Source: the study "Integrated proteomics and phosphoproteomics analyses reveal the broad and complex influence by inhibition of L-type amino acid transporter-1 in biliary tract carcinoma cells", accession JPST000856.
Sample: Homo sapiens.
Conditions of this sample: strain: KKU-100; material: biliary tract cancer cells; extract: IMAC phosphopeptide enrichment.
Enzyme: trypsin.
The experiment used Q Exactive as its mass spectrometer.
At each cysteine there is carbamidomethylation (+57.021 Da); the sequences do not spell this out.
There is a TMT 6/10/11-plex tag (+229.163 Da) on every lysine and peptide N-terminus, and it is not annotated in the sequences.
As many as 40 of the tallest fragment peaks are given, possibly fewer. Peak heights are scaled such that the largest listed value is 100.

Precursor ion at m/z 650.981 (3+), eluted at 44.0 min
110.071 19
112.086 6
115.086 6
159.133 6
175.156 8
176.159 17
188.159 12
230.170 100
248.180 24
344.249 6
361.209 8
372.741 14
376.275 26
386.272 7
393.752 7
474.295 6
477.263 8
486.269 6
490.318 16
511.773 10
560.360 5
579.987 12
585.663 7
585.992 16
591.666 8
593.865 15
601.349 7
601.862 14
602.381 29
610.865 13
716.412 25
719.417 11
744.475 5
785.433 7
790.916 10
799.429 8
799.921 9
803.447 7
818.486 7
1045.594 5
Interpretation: MLRRS(ph)DS(ph)PENK
Estimated probability: 0.99
Elemental formula: C69[13C]8H135N21[15N]2O29P2S
Backbone bonds with an ion: 6 of 10
Organism: Homo sapiens
Measured neutral mass: 1949.921 Da
Order not shown by the fragments: S5-S7, P8-E9
Fragment assignments:
immonium R-NH3 112.09
whole tag 230.17
b1 361.21
y1 376.28
b4++ 393.75
b2 474.30
y2 490.32
y3-H2O 601.35
y4 716.41
y5-H3PO4 785.43